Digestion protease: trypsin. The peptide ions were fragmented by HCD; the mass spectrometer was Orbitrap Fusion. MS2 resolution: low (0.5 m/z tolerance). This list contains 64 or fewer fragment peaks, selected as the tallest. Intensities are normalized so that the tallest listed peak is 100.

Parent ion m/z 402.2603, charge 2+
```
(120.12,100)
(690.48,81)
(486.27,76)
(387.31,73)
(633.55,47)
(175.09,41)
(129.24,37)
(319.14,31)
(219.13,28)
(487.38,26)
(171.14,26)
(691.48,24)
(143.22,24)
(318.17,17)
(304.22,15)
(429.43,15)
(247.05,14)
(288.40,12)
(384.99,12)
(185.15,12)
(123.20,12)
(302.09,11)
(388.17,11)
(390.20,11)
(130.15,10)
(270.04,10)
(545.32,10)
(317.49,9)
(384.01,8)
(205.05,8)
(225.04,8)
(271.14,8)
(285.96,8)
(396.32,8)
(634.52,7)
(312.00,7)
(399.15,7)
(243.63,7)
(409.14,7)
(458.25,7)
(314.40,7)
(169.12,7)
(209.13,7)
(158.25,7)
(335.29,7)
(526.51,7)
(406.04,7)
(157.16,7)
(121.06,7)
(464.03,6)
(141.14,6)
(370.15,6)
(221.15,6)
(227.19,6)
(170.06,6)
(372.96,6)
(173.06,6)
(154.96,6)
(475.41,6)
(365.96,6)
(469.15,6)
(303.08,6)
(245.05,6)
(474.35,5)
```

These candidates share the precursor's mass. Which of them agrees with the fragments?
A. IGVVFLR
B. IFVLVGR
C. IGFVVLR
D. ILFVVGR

Best fit: C
b and y ions that find a matching peak: 7 for A, 2 for B, 10 for C and 3 for D.

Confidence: firm
Fragment assignments: y1 = 175.09, y3 = 387.31, y4 = 486.27, y5 = 633.55, y5(2+) = 317.49, y6 = 690.48, b2 = 171.14, b3 = 318.17, y1-H2O = 157.16, a2 = 143.22, imm(F) = 120.12, y3 isotope = 388.17, y4 isotope = 487.38, y5 isotope = 634.52, y6 isotope = 691.48